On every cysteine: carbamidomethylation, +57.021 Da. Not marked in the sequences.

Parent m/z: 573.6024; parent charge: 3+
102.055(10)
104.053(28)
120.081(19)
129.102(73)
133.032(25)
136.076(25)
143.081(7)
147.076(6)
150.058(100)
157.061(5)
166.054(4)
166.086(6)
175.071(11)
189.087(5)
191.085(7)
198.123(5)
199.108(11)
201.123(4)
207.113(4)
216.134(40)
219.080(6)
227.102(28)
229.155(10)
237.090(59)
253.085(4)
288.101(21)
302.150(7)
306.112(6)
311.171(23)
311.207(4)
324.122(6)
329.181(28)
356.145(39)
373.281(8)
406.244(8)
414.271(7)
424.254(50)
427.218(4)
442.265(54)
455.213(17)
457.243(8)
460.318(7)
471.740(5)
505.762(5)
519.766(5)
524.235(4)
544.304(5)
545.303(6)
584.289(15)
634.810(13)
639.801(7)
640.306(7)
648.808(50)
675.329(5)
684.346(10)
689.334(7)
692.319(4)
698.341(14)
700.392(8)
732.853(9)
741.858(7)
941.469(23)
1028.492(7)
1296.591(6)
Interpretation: KGETKSFYPEEVSSM
Estimated probability: 0.99
Other possibilities: none found
Elemental formula: C75H115N17O27S | Explained intensity: 45% | Bond coverage: 8 of 14 | Neutral mass: 1717.785 Da
Assignments:
150.058 y(1)
237.090 y(2)
648.808 b(11)++
356.145 internal-PEE
104.053 immonium M
136.076 immonium Y
941.469 b(8)
120.081 immonium F
455.213 internal-PEEV
584.289 b(10)++
698.341 b(12)++
102.055 immonium E
732.853 b(13)-H2O++
741.858 b(13)++
640.306 b(11)-H2O++ 13C
689.334 b(12)-H2O++
639.801 b(11)-H2O++
219.080 y(2)-H2O
324.122 y(3)
306.112 y(3)-H2O
519.766 b(9)++
544.304 b(5)

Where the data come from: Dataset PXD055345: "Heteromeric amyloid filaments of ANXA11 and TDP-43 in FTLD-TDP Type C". Derived from Homo sapiens. Experimental condition: material: prefrontal cortex, sarkosyl-insoluble filament extract; clinical group: FTLD-TDP type C; extract: sarkosyl-insoluble, chymotrypsin digest; fraction: 2. Enzymatic digestion was performed using chymotrypsin. Acquired on Q Exactive Plus with HCD.